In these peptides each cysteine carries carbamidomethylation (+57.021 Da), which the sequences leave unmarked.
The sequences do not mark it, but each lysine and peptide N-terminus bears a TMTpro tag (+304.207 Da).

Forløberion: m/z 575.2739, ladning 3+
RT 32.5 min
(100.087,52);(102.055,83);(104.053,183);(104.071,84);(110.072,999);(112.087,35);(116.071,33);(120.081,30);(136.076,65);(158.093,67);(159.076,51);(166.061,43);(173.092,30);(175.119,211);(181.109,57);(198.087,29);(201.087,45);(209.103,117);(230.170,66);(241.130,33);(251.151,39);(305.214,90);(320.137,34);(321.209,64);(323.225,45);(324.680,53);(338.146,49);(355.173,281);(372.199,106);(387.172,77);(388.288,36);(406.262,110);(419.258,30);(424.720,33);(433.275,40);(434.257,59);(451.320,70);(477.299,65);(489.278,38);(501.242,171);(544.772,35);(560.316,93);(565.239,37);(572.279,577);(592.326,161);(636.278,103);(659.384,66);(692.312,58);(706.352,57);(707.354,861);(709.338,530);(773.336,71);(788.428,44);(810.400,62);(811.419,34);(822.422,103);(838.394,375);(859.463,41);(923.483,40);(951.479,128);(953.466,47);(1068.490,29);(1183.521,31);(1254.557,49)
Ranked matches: {"TAN(deam)DMIHAENM(ox)R": "confident"}
Modified residues: deamidation on N3 and oxidation on M11
Monoisotopic mass: 1722.7990 Da
Precursor error: +0.5 ppm
Backbone bonds with an ion: 9 of 11
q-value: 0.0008
Protein match: Moesin (MSN, P26038)
Position in protein: 539-550
Taxon: Homo sapiens
Peak assignments:
110.072 imm H
707.354 b4+
572.279 y5-CH4SO+
709.338 y6-CH4SO+
838.394 b5+
355.173 y6-CH4SO++
175.119 y1+
104.053 imm M
501.242 y4-CH4SO+
592.326 b3+
951.479 b6+
209.103 internal HA
406.262 b1+
372.199 y3-CH4SO+
822.422 y7-CH4SO+
636.278 y5+
305.214 cleaved tag
102.055 imm E
387.172 y6++
773.336 y6+
158.093 y1-NH3+
477.299 b2+
810.400 a5+
181.109 internal HA-CO
1254.557 y11-CH4SO+
338.146 internal HAE
953.466 y8-CH4SO+
201.087 internal AE
923.483 a6+
251.151 internal IH
565.239 y4+
544.772 b7++
112.087 imm R-NH3
320.137 internal HAE-H2O
1183.521 y10-CH4SO+
173.092 internal AE-CO
1068.490 y9-CH4SO+

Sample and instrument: The sample originates from Homo sapiens. The enzyme used for digestion was trypsin. Tandem mass spectra were obtained on Q Exactive by means of HCD fragmentation.